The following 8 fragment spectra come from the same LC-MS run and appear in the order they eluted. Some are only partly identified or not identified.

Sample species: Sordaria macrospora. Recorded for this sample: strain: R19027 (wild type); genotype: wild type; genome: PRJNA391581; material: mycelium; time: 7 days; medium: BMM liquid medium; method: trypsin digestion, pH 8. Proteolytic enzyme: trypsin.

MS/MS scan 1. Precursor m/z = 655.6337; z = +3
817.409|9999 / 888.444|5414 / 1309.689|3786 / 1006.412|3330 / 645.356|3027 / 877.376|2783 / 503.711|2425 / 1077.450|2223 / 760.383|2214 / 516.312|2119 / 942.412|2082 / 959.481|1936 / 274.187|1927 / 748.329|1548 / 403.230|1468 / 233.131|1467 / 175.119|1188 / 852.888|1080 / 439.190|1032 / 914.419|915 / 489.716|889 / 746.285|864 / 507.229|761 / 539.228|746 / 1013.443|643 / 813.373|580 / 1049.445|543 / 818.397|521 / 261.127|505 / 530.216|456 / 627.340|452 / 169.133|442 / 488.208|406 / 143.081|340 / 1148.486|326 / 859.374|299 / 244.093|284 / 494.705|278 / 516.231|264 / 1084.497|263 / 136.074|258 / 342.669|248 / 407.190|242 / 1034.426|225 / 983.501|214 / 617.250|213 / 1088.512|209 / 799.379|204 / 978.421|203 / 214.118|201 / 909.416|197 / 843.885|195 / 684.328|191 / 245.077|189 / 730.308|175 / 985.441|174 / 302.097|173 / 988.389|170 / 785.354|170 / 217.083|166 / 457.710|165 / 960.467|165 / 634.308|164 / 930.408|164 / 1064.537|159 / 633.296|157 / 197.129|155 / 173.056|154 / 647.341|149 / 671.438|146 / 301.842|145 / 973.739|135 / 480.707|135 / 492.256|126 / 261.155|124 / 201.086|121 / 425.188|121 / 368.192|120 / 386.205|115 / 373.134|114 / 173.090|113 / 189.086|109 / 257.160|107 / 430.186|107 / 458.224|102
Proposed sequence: M(ox)LSREDEEAAGDEIEVR
Confidence: firm
Matched peaks:
817.409 → y7
888.444 → y8
1006.412 → b8
645.356 → y5
877.376 → b7
503.711 → b8++
1077.450 → b9
760.383 → y6
516.312 → y4
942.412 → b8-CH4SO
959.481 → y9
274.187 → y2
748.329 → b6
403.230 → y3
233.131 → a2
175.119 → y1
852.888 → y15++
439.190 → b7++
539.228 → b9++
813.373 → b7-CH4SO
261.127 → b2
530.216 → int(REDE)
627.340 → y5-H2O
488.208 → int(SRED)
143.081 → int(AA)
1148.486 → b10
244.093 → int(AGD)
494.705 → b8-H2O++
1084.497 → b10-CH4SO
1088.512 → y10
978.421 → a8
843.885 → y15-H2O++
684.328 → b6-CH4SO
245.077 → int(ED)
302.097 → int(GDE)
217.083 → int(ED-CO)
633.296 → b5
197.129 → b2-CH4SO
173.056 → int(GD)
201.086 → int(EA)
386.205 → y3-NH3
373.134 → int(AGDE)
173.090 → int(EA-CO)
257.160 → y2-NH3
430.186 → b7-H2O++

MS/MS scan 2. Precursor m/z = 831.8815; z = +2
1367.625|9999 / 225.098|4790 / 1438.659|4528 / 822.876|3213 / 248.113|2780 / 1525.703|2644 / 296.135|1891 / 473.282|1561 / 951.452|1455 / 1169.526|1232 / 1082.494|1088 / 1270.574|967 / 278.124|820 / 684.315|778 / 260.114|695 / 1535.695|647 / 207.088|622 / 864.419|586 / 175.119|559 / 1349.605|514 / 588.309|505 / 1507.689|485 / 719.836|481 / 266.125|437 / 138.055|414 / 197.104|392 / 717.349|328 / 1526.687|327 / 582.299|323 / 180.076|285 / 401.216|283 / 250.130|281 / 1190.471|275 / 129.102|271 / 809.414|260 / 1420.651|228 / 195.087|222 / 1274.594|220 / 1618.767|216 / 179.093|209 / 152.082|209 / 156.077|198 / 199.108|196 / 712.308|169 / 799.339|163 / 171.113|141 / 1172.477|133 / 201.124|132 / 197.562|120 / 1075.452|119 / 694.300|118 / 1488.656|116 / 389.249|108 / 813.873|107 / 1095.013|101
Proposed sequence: HSAPTSMSFEDQVAR
Confidence: firm
Matched peaks:
1367.625 → y12
225.098 → b2
1438.659 → y13
822.876 → parent-H2O++
1525.703 → y14
296.135 → b3
473.282 → y4
951.452 → y8
1169.526 → y10
1082.494 → y9
1270.574 → y11
278.124 → b3-H2O
684.315 → y12++
207.088 → b2-H2O
864.419 → y7
175.119 → y1
1349.605 → y12-H2O
588.309 → y5
1507.689 → y14-H2O
719.836 → y13++
197.104 → a2
717.349 → y6
1190.471 → b11
1420.651 → y13-H2O
199.108 → int(PT)
712.308 → b7
799.339 → b8
171.113 → int(VA)
1172.477 → b11-H2O
1075.452 → b10
694.300 → b7-H2O

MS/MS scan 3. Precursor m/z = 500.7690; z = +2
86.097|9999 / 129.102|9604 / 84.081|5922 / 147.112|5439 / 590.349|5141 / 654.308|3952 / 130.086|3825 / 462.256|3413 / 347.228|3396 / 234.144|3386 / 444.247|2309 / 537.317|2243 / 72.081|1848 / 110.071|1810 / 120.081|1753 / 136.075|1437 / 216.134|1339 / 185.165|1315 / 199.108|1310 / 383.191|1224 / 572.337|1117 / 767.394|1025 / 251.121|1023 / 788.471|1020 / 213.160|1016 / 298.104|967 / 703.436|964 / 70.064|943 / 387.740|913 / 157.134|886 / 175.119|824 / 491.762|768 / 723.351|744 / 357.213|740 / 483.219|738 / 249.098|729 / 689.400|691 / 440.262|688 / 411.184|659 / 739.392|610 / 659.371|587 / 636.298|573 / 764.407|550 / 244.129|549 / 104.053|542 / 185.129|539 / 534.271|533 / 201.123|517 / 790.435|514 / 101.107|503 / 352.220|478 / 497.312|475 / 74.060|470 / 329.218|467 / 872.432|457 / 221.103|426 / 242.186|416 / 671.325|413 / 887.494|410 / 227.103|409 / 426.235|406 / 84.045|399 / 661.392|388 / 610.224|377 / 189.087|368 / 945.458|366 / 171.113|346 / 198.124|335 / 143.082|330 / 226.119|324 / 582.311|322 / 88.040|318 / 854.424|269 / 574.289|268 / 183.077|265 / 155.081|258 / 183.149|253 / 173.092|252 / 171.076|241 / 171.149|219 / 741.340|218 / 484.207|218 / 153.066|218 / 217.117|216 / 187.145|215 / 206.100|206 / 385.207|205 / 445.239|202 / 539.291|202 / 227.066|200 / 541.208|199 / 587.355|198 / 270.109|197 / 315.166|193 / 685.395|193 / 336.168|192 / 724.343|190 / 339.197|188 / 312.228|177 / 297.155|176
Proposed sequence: (pyro)-QDALKDLSK
Confidence: firm
Matched peaks:
86.097 → imm. L/I
129.102 → y1-H2O
84.081 → imm. K-NH3
147.112 → y1
590.349 → y5
654.308 → b6
130.086 → y1-NH3
462.256 → y4
347.228 → y3
234.144 → y2
444.247 → y4-H2O
216.134 → y2-H2O
383.191 → a4
572.337 → y5-H2O
767.394 → b7
298.104 → b3
703.436 → y6
387.740 → y7++
157.134 → int(AL-CO)
491.762 → parent-H2O++
357.213 → int(LKD)
411.184 → b4
636.298 → b6-H2O
244.129 → int(KD)
185.129 → int(AL)
201.123 → int(LS)
101.107 → imm. K
352.220 → y6++
329.218 → y3-H2O
242.186 → int(LK)
84.045 → a1
88.040 → imm. D
854.424 → b8
217.117 → y2-NH3
227.066 → b2
270.109 → a3

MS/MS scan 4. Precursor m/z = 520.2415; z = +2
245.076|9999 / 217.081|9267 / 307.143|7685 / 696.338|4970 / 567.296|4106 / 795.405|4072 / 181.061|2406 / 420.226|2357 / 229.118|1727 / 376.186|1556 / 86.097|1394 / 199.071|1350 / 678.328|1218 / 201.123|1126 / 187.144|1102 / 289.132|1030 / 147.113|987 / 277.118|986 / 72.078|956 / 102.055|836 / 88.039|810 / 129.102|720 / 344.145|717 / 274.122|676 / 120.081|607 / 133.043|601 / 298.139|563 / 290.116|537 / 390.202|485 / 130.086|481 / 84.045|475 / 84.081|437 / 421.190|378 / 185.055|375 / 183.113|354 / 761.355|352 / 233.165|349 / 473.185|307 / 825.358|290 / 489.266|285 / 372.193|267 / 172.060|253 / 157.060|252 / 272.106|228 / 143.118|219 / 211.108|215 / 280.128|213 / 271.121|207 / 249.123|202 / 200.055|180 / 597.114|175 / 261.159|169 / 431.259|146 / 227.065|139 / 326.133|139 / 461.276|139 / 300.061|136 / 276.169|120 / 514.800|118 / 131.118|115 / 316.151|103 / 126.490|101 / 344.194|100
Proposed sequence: DEVEFIC(cam)K
Confidence: firm
Matched peaks:
245.076 → b2
217.081 → a2
307.143 → y2
696.338 → y5
567.296 → y4
795.405 → y6
420.226 → y3
229.118 → int(EV)
376.186 → int(VEF)
86.097 → imm. L/I
678.328 → y5-H2O
201.123 → int(EV-CO)
289.132 → y2-H2O
147.113 → y1
277.118 → int(EF)
102.055 → imm. E
88.039 → a1
129.102 → y1-H2O
344.145 → b3
274.122 → int(IC(cam))
120.081 → imm. F
133.043 → imm. C(cam)
290.116 → y2-NH3
390.202 → int(EFI)
130.086 → y1-NH3
84.045 → imm. E-H2O
84.081 → imm. K-NH3
421.190 → int(FIC(cam))
233.165 → int(FI-CO)
473.185 → b4
489.266 → int(VEFI)
372.193 → int(EFI-H2O)
211.108 → int(EV-H2O)
249.123 → int(EF-CO)
261.159 → int(FI)
227.065 → b2-H2O
326.133 → b3-H2O
316.151 → a3

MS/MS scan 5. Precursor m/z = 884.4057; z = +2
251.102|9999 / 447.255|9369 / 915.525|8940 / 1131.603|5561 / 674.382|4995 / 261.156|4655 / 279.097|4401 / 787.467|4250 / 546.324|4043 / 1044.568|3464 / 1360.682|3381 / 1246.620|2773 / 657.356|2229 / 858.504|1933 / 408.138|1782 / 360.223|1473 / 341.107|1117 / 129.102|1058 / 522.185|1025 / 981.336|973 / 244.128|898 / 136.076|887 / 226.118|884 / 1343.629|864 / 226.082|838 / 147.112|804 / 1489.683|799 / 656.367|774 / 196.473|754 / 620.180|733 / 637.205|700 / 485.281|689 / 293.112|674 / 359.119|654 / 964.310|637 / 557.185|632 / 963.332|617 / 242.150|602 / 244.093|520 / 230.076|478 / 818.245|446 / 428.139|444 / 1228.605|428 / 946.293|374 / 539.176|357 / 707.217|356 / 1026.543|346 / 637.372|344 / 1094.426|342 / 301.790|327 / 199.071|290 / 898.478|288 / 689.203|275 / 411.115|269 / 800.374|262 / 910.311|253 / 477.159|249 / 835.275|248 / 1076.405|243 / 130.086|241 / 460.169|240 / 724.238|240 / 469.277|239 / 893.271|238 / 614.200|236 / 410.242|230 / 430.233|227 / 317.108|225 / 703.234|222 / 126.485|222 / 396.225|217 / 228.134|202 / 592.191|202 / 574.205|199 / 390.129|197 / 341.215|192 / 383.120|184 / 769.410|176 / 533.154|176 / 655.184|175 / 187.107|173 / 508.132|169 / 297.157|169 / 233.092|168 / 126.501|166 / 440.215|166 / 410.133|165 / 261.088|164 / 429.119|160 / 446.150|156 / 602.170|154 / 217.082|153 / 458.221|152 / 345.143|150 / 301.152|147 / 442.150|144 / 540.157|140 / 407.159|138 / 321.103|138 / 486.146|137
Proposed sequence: DYENDSEGAIQVSVNK
Confidence: firm
Matched peaks:
251.102 → a2
447.255 → y4
915.525 → y9
1131.603 → y11
674.382 → y6
261.156 → y2
279.097 → b2
787.467 → y7
546.324 → y5
1044.568 → y10
1360.682 → y13
1246.620 → y12
657.356 → y6-NH3
858.504 → y8
408.138 → b3
360.223 → y3
341.107 → int(END-H2O)
129.102 → y1-H2O
522.185 → b4
981.336 → b9
244.128 → y2-NH3
136.076 → imm. Y
1343.629 → y13-NH3
226.082 → int(EN-H2O)
147.112 → y1
656.367 → y6-H2O
620.180 → b5-NH3
637.205 → b5
293.112 → int(YE)
359.119 → int(END)
964.310 → b9-NH3
963.332 → b9-H2O
242.150 → int(IQ)
244.093 → int(EN)
230.076 → int(ND)
1228.605 → y12-H2O
707.217 → b6-NH3
1026.543 → y10-H2O
1094.426 → b10
199.071 → int(SE-H2O)
910.311 → b8
835.275 → b7-H2O
1076.405 → b10-H2O
130.086 → y1-NH3
724.238 → b6
893.271 → b8-NH3
430.233 → y4-NH3
317.108 → int(NDS)
228.134 → int(QV)
390.129 → b3-H2O
341.215 → int(IQV)
187.107 → int(VS)
261.088 → b2-H2O
446.150 → int(ENDS)
217.082 → int(SE)
301.152 → int(SVN)

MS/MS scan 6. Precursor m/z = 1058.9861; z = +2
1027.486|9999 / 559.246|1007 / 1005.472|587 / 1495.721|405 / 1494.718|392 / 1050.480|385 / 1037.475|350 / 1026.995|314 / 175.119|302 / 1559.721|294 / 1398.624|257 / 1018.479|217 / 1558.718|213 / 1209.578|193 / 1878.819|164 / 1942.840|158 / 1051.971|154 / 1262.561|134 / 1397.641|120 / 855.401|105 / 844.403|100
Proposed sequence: TGREDWVTTSEYM(ox)AAVER
Confidence: tentative
Matched peaks:
559.246 → b5
1495.721 → y13-CH4SO iso1
1494.718 → y13-CH4SO
175.119 → y1
1559.721 → y13 iso1
1558.718 → y13
1209.578 → y11-CH4SO
1942.840 → b17
1262.561 → b11
855.401 → y7

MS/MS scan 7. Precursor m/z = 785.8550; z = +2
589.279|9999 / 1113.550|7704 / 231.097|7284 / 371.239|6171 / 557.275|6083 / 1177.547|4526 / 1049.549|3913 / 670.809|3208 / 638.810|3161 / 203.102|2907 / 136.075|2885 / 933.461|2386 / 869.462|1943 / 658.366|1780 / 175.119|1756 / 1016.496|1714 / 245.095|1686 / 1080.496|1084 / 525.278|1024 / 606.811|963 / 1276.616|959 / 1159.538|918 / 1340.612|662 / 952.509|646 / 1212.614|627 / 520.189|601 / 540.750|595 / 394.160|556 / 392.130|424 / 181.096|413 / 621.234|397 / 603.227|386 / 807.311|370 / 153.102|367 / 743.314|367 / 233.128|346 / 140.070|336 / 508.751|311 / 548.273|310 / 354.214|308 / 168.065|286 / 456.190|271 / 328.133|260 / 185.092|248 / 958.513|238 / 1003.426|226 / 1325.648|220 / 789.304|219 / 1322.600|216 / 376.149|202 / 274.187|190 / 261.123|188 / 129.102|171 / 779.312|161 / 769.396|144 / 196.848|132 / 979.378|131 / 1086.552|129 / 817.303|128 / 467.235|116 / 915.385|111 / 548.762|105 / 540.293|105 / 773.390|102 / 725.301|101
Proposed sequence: TEYPM(ox)M(ox)QTWPVR
Confidence: firm
Matched peaks:
589.279 → y9++
1113.550 → y9-CH4SO
231.097 → b2
371.239 → y3
557.275 → y9-CH4SO++
1177.547 → y9
670.809 → y10++
638.810 → y10-CH4SO++
203.102 → a2
136.075 → imm. Y
933.461 → y7
869.462 → y7-CH4SO
658.366 → y5
175.119 → y1
1016.496 → y8-CH4SO
245.095 → int(PM(ox))
1080.496 → y8
1276.616 → y10-CH4SO
1159.538 → y9-H2O
1340.612 → y10
520.189 → int(PM(ox)M(ox)Q)
540.750 → y8++
394.160 → b3
392.130 → int(PM(ox)M(ox))
621.234 → int(PM(ox)M(ox)QT)
807.311 → int(PM(ox)M(ox)QTW)
233.128 → int(YP-CO)
508.751 → y8-CH4SO++
354.214 → y3-NH3
1322.600 → y10-H2O
376.149 → b3-H2O
274.187 → y2
261.123 → int(YP)
769.396 → y6-NH3
467.235 → y7++
540.293 → y4-NH3

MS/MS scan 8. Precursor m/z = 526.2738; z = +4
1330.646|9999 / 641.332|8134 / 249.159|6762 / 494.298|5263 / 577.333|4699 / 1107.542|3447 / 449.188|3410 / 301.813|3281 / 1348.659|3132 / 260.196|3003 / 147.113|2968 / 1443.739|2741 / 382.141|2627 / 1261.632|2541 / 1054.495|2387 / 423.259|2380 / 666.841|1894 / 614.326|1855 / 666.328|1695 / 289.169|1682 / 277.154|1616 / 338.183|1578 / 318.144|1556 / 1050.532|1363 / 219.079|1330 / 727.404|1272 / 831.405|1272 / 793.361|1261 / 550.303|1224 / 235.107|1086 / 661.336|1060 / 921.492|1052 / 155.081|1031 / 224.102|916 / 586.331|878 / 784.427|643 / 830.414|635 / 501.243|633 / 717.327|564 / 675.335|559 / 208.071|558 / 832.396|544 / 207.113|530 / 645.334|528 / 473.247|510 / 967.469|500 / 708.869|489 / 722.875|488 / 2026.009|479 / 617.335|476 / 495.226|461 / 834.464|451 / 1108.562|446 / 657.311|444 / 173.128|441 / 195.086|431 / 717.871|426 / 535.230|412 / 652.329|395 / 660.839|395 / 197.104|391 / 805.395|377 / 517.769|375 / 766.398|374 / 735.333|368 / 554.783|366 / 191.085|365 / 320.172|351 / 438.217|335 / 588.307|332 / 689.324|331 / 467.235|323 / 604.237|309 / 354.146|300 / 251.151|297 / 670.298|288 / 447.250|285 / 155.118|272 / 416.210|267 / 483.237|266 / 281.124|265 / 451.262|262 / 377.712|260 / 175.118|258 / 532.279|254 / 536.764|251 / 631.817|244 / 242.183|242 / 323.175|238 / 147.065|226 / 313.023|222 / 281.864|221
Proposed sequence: YLSHLIGHEGPGSIM(ox)AYIK
Confidence: firm
Matched peaks:
1330.646 → b13-H2O
641.332 → y5
249.159 → a2
494.298 → y4
577.333 → y5-CH4SO
1107.542 → b10
1348.659 → b13
260.196 → y2
147.113 → y1
1443.739 → b14-H2O
382.141 → int(M(ox)AY)
1261.632 → b12
423.259 → y3
614.326 → b5
277.154 → b2
338.183 → int(LSH)
1050.532 → b9
219.079 → int(M(ox)A)
727.404 → b6
831.405 → b16-H2O++
235.107 → int(AY)
921.492 → b8
155.081 → int(GP)
586.331 → a5
784.427 → b7
501.243 → b4
207.113 → int(AY-CO)
473.247 → a4
495.226 → int(IM(ox)AY)
834.464 → y8-CH4SO
195.086 → int(GH)
517.769 → y10-H2O++
191.085 → int(M(ox)A-CO)
320.172 → int(LSH-H2O)
251.151 → int(HL)
483.237 → b4-H2O
451.262 → int(LSHL)
377.712 → y6++
242.183 → y2-H2O